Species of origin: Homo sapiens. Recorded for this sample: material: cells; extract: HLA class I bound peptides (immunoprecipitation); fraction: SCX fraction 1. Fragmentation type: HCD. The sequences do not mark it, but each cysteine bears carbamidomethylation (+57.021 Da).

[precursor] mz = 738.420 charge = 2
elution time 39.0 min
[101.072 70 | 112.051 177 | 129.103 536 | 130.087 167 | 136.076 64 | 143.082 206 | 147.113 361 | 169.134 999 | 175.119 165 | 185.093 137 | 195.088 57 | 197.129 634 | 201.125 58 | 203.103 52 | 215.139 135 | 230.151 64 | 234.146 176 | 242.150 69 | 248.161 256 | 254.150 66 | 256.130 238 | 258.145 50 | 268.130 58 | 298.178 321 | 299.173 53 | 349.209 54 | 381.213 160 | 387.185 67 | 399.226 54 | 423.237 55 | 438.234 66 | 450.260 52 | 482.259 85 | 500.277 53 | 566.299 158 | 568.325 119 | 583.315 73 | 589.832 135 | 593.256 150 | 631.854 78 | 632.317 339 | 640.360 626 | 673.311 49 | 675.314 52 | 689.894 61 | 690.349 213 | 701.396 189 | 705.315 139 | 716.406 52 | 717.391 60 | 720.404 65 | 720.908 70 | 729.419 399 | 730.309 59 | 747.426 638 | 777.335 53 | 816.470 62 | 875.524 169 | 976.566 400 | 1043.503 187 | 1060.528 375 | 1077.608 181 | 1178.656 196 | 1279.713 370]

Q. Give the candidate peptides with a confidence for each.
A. PVTTTTKPVTTTTK (0.99)

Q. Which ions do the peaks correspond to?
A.
129.10: y1-H2O
130.09: y1-NH3
147.11: y1
169.13: a2
185.09: int(TT-H2O)
197.13: b2
201.13: int(VT)
203.10: int(TT)
230.15: y2-H2O
248.16: y2
298.18: b3
349.21: y3
381.21: b4-H2O
399.23: b4
450.26: y4
482.26: b5-H2O
500.28: b5
583.32: b6-H2O
589.83: y11(2+)
631.85: y12-NH3(2+)
640.36: y12(2+)
689.89: y13(2+)
729.42: b7
747.43: y7
875.52: y8
976.57: y9
1077.61: y10
1178.66: y11
1279.71: y12

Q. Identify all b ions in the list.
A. b2, b3, b4, b5 and b7.

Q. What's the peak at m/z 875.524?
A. The peak at m/z 875.524 is assigned to y8, which represents the last 8 residues (KPVTTTTK), charge 1+.

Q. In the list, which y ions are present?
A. y1, y2, y3, y4, y7, y8, y9, y10, y11, y12 and y13.

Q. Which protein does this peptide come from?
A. Collagen alpha-3(VI) chain (COL6A3, P12111), residues 2882 to 2895.